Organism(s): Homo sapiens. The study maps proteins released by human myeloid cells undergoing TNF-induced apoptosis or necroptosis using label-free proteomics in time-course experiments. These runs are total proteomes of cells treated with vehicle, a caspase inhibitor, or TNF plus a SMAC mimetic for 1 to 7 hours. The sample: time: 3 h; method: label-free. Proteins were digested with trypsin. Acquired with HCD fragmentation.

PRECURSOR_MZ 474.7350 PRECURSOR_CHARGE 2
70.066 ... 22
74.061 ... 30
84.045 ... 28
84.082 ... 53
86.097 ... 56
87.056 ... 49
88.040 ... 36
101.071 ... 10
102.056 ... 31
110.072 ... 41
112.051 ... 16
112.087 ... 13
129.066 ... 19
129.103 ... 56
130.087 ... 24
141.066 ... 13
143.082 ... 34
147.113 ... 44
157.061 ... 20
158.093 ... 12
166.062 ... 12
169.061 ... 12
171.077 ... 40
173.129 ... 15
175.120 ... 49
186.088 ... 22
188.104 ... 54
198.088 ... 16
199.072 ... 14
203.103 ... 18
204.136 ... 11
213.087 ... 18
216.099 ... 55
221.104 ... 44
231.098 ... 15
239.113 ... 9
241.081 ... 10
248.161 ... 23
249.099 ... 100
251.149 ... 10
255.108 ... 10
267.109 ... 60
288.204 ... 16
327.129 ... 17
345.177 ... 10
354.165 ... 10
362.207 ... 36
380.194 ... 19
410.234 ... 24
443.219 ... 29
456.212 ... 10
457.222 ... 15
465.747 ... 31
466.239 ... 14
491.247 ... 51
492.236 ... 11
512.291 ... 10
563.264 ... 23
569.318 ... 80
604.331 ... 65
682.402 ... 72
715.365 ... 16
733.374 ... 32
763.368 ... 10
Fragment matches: immonium T 74.061, immonium E-18 84.045, immonium K-17 84.082, immonium L/I 86.097, a1 87.056, immonium E 102.056, y1-18 129.103, y1-17 130.087, y1 147.113, a2 188.104, b2-18 198.088, b2-17 199.072, b2 216.099, y2 248.161, b3-18 327.129, y3-17 345.177, y3 362.207, y4 491.247, y5 604.331, y6-18 715.365, y6 733.374
Rank 1: NTEIENTK (0.99)
Modified residues: none | Theoretical neutral mass: 947.4560 Da | Matched intensity: 42% | Bond coverage: 6 of 7 | Protein: Tax1-binding protein 1 (TAX1BP1, Q86VP1) | Residues: 289-296 | Organism: Homo sapiens | Observed mass: 947.455 Da | Residues the ladder does not order: N1-T2